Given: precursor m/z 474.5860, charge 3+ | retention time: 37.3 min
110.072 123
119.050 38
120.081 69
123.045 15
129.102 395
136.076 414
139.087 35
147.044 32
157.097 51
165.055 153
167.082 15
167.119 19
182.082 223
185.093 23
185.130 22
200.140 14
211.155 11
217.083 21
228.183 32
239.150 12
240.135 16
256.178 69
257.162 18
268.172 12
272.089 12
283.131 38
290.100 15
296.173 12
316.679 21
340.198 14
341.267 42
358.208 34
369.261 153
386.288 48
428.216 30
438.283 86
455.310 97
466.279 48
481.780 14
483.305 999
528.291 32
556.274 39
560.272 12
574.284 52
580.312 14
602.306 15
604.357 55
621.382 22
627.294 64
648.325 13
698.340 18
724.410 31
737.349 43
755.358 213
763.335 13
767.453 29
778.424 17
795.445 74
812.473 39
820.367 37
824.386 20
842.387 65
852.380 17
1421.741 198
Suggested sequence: RVLNPSGAKTDTY
Match probability: 99%
Not ruled out: -
PTMs: none; Elemental formula: C61H100N18O21; Theoretical neutral mass: 1420.7310 Da; Matched intensity: 66%; Backbone bonds with an ion: 9 of 12; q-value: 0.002; Organism: Homo sapiens
Ion assignments:
* 182.082 = y_1
* 283.131 = y_2
* 627.294 = y_5
* 698.340 = y_6
* 755.358 = y_7
* 842.387 = y_8
* 256.178 = b_2
* 369.261 = b_3
* 483.305 = b_4
* 724.410 = b_7
* 795.445 = b_8
* 737.349 = y_7-H2O
* 824.386 = y_8-H2O
* 239.150 = b_2-NH3
* 466.279 = b_4-NH3
* 778.424 = b_8-NH3
* 228.183 = a_2
* 341.267 = a_3
* 455.310 = a_4
* 767.453 = a_8
* 1421.741 = p
* 157.097 = internal PS-CO
* 167.082 = internal PS-H2O
* 185.093 = internal PS
* 200.140 = internal AK
* 217.083 = internal TD
* 257.162 = internal GAK
* 358.208 = internal GAKT
* 136.076 = immonium Y

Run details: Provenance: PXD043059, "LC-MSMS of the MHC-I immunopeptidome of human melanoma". The origin of the sample is Homo sapiens. Sample details: extract: MHC class I immunoprecipitated peptides. Protease digestion: not performed. The peptides were measured on orbitrap.